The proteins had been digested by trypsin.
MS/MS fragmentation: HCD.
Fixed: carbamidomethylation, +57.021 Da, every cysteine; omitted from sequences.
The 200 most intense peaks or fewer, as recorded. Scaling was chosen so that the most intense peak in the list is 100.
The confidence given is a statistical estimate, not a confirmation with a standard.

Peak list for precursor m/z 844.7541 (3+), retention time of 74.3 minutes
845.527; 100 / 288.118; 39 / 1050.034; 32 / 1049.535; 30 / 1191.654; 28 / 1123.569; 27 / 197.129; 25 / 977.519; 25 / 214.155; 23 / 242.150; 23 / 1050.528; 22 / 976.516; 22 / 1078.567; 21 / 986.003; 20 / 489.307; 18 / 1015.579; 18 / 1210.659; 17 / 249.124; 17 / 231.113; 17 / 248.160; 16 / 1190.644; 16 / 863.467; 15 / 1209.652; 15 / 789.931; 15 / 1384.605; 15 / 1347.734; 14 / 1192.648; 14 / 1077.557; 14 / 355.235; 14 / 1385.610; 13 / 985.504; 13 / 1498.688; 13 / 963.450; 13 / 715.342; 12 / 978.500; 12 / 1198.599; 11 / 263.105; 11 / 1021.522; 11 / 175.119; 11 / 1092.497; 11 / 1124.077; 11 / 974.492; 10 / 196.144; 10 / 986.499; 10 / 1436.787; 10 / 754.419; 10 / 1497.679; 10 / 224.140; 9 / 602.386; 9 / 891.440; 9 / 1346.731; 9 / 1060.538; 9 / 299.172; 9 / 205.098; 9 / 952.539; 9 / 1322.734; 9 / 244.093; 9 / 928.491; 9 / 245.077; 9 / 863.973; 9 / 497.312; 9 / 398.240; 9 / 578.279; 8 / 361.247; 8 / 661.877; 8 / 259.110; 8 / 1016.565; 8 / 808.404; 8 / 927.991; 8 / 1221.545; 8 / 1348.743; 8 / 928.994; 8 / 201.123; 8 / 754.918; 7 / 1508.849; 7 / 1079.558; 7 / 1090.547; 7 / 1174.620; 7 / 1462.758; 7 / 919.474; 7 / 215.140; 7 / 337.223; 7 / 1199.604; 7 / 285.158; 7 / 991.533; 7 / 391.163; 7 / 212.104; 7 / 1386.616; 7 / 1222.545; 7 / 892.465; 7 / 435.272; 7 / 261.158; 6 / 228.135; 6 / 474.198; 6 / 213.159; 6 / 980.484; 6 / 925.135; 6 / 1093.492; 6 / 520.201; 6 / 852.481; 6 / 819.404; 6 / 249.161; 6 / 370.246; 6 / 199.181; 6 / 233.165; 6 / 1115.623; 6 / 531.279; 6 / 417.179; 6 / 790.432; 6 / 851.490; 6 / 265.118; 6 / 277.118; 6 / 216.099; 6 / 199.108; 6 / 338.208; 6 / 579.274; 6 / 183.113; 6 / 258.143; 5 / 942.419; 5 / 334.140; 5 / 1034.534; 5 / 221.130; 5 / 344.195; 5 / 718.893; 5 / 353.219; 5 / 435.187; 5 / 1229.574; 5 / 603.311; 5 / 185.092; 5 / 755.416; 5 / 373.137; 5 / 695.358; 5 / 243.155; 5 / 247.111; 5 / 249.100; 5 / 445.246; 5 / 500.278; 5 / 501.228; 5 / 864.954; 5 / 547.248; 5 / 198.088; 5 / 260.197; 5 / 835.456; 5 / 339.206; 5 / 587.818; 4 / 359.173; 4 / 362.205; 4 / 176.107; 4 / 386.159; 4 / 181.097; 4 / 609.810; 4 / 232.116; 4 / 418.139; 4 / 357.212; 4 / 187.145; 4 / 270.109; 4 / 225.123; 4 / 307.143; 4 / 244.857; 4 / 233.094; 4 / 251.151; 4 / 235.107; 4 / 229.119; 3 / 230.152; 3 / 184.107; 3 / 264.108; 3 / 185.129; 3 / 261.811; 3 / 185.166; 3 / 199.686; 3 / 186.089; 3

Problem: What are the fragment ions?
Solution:
b3: 288.118
y21++ 13C: 1050.034
y21++: 1049.535
y12-H2O: 1191.654
internal-IGA: 242.150
y21++ 13C2: 1050.528
y19++ 13C: 986.003
y5: 489.307
y10: 1015.579
y12 13C: 1210.659
y2: 248.160
y17++: 863.467
y12: 1209.652
y16++: 789.931
y12-H2O 13C: 1192.648
internal-LIGA: 355.235
y19++: 985.504
y19++ 13C2: 986.499
y14: 1436.787
y15++: 754.419
y6: 602.386
internal-ANL: 299.172
y13: 1322.734
internal-GAD: 244.093
y18++ 13C: 928.491
y17++ 13C: 863.973
internal-NLIG: 398.240
y3: 361.247
y13++: 661.877
y18++: 927.991
y18++ 13C2: 928.994
y15++ 13C: 754.918
y18-NH3++: 919.474
internal-NLG: 285.158
internal-FGAD: 391.163
b5-H2O: 474.198
y2 13C: 249.161
b4-H2O: 417.179
y16++ 13C: 790.432
internal-EFG: 334.140
y14++: 718.893
b4: 435.187
y15++ 13C2: 755.416
internal-GADE: 373.137
internal-IGA 13C: 243.155
b3-H2O: 270.109
y2-H2O: 230.152

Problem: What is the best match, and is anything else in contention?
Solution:
  SAEFGADEFAANLGHGENLIGALTK: confident, 99%

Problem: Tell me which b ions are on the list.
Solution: b3 and b4.

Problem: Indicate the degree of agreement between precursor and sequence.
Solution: The m/z calculates to 844.7504, so the error is +4.4 ppm.

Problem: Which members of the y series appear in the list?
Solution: y2, y3, y5, y6, y10, y12, y13, y14, y15, y16, y17, y18, y19 and y21.